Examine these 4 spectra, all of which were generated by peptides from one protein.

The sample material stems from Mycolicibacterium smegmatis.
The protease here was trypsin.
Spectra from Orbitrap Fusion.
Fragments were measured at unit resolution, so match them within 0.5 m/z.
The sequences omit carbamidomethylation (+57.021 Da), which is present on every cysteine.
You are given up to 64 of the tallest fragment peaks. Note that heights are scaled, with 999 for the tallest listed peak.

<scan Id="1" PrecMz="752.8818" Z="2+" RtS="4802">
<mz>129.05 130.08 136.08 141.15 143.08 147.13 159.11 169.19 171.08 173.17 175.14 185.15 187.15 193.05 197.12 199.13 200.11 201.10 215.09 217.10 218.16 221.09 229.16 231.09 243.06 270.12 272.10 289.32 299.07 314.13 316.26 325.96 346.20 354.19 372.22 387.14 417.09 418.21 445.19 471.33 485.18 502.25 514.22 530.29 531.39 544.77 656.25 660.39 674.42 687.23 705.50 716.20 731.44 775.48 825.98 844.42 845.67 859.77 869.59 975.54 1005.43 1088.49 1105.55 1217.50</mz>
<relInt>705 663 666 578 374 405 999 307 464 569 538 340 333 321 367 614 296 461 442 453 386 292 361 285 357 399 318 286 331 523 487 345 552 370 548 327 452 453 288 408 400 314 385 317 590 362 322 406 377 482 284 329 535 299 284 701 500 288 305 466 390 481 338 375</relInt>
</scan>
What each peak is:
| m/z | ion |
|---|---|
| 147.13 | y1 |
| 289.32 | y3 |
| 418.21 | y4 |
| 531.39 | y5 |
| 660.39 | y6 |
| 731.44 | y7 |
| 844.42 | y8 |
| 975.54 | y9 |
| 1088.49 | y10 |
| 1217.50 | y11 |
| 159.11 | b2 |
| 417.09 | b4 |
| 530.29 | b5 |
| 129.05 | y1-H2O |
| 141.15 | b2-H2O |
| 270.12 | b3-H2O |
Best match: ASEELMIAEIEAAK - almost certain

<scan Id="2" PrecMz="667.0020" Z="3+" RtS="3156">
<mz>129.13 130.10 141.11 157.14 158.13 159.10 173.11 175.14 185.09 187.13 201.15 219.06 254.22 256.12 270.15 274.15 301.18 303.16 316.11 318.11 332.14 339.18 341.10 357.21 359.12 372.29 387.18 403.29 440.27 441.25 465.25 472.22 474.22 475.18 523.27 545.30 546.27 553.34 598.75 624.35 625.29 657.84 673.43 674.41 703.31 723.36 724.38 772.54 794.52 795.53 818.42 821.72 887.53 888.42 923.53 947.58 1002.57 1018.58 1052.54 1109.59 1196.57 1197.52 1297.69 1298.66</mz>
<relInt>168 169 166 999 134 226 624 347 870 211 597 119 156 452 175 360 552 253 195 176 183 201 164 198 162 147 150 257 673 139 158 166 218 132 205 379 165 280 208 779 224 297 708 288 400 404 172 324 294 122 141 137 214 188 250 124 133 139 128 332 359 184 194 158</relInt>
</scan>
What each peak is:
| m/z | ion |
|---|---|
| 175.14 | y1 |
| 303.16 | y2 |
| 440.27 | y3 |
| 553.34 | y4 |
| 624.35 | y5 |
| 723.36 | y6 |
| 794.52 | y7 |
| 923.53 | y8 |
| 1052.54 | y9 |
| 1109.59 | y10 |
| 1196.57 | y11 |
| 598.75 | y11^2 |
| 1297.69 | y12 |
| 772.54 | y14^2 |
| 185.09 | b2 |
| 256.12 | b3 |
| 357.21 | b4 |
| 947.58 | b10 |
| 474.22 | b10^2 |
| 339.18 | b4-H2O |
| 465.25 | b10-H2O^2 |
| 157.14 | a2 or y1-H2O |
| 441.25 | y3 13C |
| 625.29 | y5 13C |
| 724.38 | y6 13C |
| 795.53 | y7 13C |
| 1197.52 | y11 13C |
| 1298.66 | y12 13C |
Best match: ALATVDMTSGEEAVAIHQR - almost certain

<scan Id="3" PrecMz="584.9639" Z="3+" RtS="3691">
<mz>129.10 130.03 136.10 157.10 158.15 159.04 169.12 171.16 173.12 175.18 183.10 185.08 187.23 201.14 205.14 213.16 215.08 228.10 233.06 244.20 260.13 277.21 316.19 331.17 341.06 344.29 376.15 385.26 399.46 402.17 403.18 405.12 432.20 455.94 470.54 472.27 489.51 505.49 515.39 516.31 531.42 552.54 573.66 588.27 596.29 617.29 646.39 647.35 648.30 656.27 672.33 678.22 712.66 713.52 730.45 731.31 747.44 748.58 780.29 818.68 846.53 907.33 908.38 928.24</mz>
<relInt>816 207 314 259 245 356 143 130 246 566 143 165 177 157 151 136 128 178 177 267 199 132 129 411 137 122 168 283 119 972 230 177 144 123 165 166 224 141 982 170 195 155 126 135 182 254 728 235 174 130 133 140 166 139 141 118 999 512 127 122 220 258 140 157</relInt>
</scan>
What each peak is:
| m/z | ion |
|---|---|
| 175.18 | y1 |
| 331.17 | y3 |
| 402.17 | y4 |
| 515.39 | y5 |
| 646.39 | y6 |
| 846.53 | y8 |
| 260.13 | b2 |
| 907.33 | b7 |
| 157.10 | y1-H2O |
| 385.26 | y4-NH3 |
| 730.45 | y7-NH3 |
| 747.44 | y7 or y13^2 |
| 403.18 | y4 13C |
| 516.31 | y5 13C |
| 908.38 | b7 13C |
Best match: MKFEQDQVTMLAGVR - almost certain

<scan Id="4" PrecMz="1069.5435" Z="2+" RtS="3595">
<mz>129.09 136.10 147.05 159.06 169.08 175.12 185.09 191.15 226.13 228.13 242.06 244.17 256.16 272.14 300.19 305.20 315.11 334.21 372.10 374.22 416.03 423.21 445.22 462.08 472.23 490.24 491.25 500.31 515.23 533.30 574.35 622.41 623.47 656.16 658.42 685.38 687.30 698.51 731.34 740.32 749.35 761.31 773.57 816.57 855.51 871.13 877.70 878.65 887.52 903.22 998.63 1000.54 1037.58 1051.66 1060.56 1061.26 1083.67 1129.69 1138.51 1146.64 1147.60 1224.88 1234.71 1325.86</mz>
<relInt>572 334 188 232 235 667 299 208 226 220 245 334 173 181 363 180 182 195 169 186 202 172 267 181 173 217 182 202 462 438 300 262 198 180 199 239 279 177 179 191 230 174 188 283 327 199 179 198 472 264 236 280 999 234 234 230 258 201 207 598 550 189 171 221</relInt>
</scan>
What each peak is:
| m/z | ion |
|---|---|
| 175.12 | y1 |
| 374.22 | y3 |
| 574.35 | y5 |
| 687.30 | y6 |
| 816.57 | y7 |
| 887.52 | y8 |
| 1000.54 | y9 |
| 1147.60 | y10 |
| 903.22 | y16^2 |
| 334.21 | b3 |
| 533.30 | b5 |
| 749.35 | b7 |
| 1138.51 | b10 |
| 515.23 | b5-H2O |
| 731.34 | b7-H2O |
| 191.15 | a2 |
| 445.22 | b4-NH3 or y4 |
| 1060.56 | p-H2O^2 |
Best match: AFDKASEELM(ox)IAEIEAAKR - almost certain

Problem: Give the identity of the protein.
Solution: Chorismate synthase (aroC, A0QWQ9).

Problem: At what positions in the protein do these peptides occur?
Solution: MKFEQDQVTMLAGVR (50-64), AFDKASEELMIAEIEAAKR (195-213), ASEELMIAEIEAAK (199-212), ALATVDMTSGEEAVAIHQR (322-340).

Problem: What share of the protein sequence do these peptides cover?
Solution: Together they cover 53 out of 399 residues (13%).